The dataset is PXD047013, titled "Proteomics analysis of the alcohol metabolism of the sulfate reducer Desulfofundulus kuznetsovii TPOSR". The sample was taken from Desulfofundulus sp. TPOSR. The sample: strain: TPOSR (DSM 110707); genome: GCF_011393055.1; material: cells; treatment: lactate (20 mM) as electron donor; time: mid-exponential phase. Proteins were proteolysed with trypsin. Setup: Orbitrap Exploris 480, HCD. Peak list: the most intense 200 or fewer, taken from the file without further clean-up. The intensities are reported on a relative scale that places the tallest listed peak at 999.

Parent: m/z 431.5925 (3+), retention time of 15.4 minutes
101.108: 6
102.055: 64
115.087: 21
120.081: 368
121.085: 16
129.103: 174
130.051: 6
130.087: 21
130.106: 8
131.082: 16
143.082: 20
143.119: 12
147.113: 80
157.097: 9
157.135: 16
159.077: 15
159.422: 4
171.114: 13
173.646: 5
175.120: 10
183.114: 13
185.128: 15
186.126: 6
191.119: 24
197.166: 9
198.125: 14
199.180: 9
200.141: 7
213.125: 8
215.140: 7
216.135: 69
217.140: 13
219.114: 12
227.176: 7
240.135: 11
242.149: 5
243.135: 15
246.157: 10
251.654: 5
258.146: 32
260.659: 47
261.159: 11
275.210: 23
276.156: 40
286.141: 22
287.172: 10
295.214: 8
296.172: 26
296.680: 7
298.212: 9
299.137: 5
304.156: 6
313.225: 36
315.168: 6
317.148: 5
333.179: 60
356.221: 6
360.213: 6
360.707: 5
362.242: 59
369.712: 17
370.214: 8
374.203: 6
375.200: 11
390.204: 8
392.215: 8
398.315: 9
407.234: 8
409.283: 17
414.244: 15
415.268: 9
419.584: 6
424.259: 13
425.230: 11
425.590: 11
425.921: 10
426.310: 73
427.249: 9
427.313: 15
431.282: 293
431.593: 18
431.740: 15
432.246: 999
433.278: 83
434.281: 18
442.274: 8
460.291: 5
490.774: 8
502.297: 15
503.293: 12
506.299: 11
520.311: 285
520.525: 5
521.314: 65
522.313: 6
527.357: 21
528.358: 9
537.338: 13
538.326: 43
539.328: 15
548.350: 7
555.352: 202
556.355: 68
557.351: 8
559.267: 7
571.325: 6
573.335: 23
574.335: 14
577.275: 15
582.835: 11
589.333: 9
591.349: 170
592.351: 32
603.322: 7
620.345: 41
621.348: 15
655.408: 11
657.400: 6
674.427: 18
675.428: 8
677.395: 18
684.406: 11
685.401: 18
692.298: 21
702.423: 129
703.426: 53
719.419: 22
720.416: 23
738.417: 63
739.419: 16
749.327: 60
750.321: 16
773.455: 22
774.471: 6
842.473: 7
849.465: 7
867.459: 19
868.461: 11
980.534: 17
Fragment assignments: 101.108 = a1; 102.055 = imm E; 120.081 = imm F; 121.085 = imm F iso1; 129.103 = y1-H2O; 130.087 = y1-NH3; 130.106 = y1-H2O iso1; 131.082 = internal AS-CO; 147.113 = y1; 157.135 = internal AI-CO; 159.077 = internal AS; 183.114 = b2-NH3; 185.128 = internal AI; 191.119 = internal FA-CO; 198.125 = internal SK-H2O; 199.180 = internal IL-CO; 200.141 = b2; 215.140 = internal LE-CO; 216.135 = internal SK; 217.140 = internal SK iso1; 219.114 = internal FA; 227.176 = internal IL; 243.135 = internal LE; 251.654 = y5-H2O^2; 260.659 = y5^2; 261.159 = y5^2 iso1; 275.210 = y2; 287.172 = y6-H2O^2; 295.214 = b3-H2O; 298.212 = internal AIL; 313.225 = b3; 317.148 = internal ASAS; 356.221 = internal ILE; 360.707 = y7-H2O^2; 362.242 = y3; 369.712 = y7^2; 370.214 = y7^2 iso1; 374.203 = internal SASK; 390.204 = internal LEF; 398.315 = a4; 409.283 = b4-NH3; 415.268 = y4-H2O; 425.230 = y8-H2O^2; 425.590 = precursor-H2O^3; 425.921 = precursor-H2O^3 iso1; 426.310 = b4; 427.313 = b4 iso1; 431.593 = precursor^3; 433.278 = y4; 434.281 = y4 iso1; 490.774 = y9^2; 502.297 = y5-H2O; 520.311 = y5; 521.314 = y5 iso1; 522.313 = y5 iso2; 527.357 = a5; 528.358 = a5 iso1; 537.338 = b5-H2O; 538.326 = b5-NH3; 539.328 = b5-NH3 iso1; 555.352 = b5; 556.355 = b5 iso1; 573.335 = y6-H2O; 574.335 = y6-H2O iso1; 582.835 = y11^2; 591.349 = y6; 592.351 = y6 iso1; 674.427 = a6; 675.428 = a6 iso1; 684.406 = b6-H2O; 685.401 = b6-NH3; 702.423 = b6; 703.426 = b6 iso1; 738.417 = y7; 739.419 = y7 iso1; 773.455 = b7; 842.473 = b8-H2O; 867.459 = y8; 868.461 = y8 iso1
Interpretation: KAILEFASASKK (near certain, 99%)
Formula: C59H101N15O17; Error: +4.4 ppm; Share of listed intensity explained: 58%; Backbone bonds with an ion: 11 of 11; Neutral mass: 1291.756 Da; Order not fixed by the main ion series: none